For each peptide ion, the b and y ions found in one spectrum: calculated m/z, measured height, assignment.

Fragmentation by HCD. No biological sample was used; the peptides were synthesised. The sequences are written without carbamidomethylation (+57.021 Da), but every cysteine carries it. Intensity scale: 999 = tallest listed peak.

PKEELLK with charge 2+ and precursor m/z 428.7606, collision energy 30
147.113 999 y1+
226.155 350 b2+
260.197 220 y2+
355.198 130 b3+
373.281 130 y3+
484.240 200 b4+
502.324 440 y4+
597.324 210 b5+
710.408 50 b6+

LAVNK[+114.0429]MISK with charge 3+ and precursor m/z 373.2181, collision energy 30
147.113 410 y1+
185.128 559 b2+
234.145 999 y2+
284.197 50 b3+
347.229 410 y3+
360.707 80 y5++
398.240 30 b4+
417.729 70 y6++
467.263 60 y7++
478.269 519 y4+
640.378 20 b5+
720.407 330 y5+
834.450 559 y6+
933.519 20 y7+

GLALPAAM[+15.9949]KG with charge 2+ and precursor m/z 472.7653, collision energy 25
171.113 140 b2+
242.150 629 b3+
295.652 130 y6++
351.170 20 y3+
352.194 40 y7++
355.234 100 b4+
422.207 20 y4+
493.244 20 y5+
590.297 999 y6+
703.381 90 y7+
774.418 150 y8+

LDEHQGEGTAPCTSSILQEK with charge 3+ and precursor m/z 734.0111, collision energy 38
147.113 370 y1+
229.118 170 b2+
276.155 390 y2+
404.214 460 y3+
495.220 519 b4+
517.298 949 y4+
581.792 509 y10++
623.278 729 b5+
630.382 280 y5+
680.300 260 b6+
717.414 430 y6+
804.446 679 y7+
809.342 529 b7+
866.364 310 b8+
905.494 999 y8+
967.412 330 b9+
1038.449 440 b10+
1065.525 549 y9+
1162.577 440 y10+

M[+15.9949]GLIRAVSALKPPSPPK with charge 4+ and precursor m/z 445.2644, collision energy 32
147.113 160 y1+
171.113 40 y3++
205.064 60 b2+
244.166 220 y2+
263.155 70 y5++
294.170 20 b5++
311.682 849 y6++
318.148 50 b3+
329.689 40 b6++
341.218 719 y3+
375.729 60 y7++
418.585 20 b12+++
422.739 20 b8++
428.250 130 y4+
432.271 50 y8++
449.942 30 y13+++
450.936 10 b13+++
467.790 40 y9++
479.946 10 b14+++
487.636 130 y14+++
511.306 180 y10++
525.303 470 y5+
544.338 90 y16+++
560.840 60 y11++
587.333 20 b5+
596.358 20 y12++
622.356 999 y6+
658.370 40 b6+
674.409 10 y13++
719.416 20 b14++
750.451 100 y7+
757.439 30 b7+
844.471 10 b8+
863.535 40 y8+
915.508 100 b9+
1021.604 10 y10+
1028.592 60 b10+

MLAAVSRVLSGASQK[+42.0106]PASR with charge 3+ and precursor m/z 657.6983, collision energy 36
175.119 60 y1+
215.624 10 y4++
245.132 150 b2+
262.151 10 y2+
316.169 70 b3+
430.241 180 y4+
600.346 90 y5+
699.894 10 y13++
728.405 50 y6+
729.408 30 b7+
743.410 150 y14++
792.944 150 y15++
815.437 80 y7+
828.476 340 b8+
855.472 40 b17++
863.982 999 y17++
886.474 20 y8+
920.524 150 y18++
941.560 10 b9+
943.496 50 y9+
1030.528 90 y10+
1143.612 50 y11+
1242.680 40 y12+

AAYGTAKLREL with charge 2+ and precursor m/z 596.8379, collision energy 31
143.081 110 b2+
306.145 70 b3+
363.166 50 b4+
365.235 20 y6++
415.758 90 y7++
417.246 110 y3+
444.269 340 y8++
464.214 30 b5+
466.769 70 b9++
525.801 999 y9++
530.330 160 y4+
531.291 110 b10++
535.251 20 b6+
561.319 300 y10++
658.425 190 y5+
663.346 10 b7+
729.462 270 y6+
776.430 20 b8+
830.509 170 y7+
887.531 500 y8+
1050.594 180 y9+
1121.631 10 y10+

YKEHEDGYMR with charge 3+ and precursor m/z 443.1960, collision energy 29
175.119 250 y1+
279.637 80 b4++
292.166 30 b2+
306.159 310 y2+
344.158 90 b5++
401.672 100 b6++
430.183 10 b7++
454.190 729 y7++
469.223 120 y3+
518.711 260 y8++
526.244 799 y4+
558.267 130 b4+
582.759 999 y9++
641.271 639 y5+
770.314 619 y6+
859.358 30 b7+
907.373 200 y7+
1036.415 90 y8+

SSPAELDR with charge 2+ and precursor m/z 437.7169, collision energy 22
175.071 60 b2+
350.685 999 y6++
394.201 20 y7++
403.230 10 y3+
532.273 30 y4+
603.310 30 y5+
700.362 120 y6+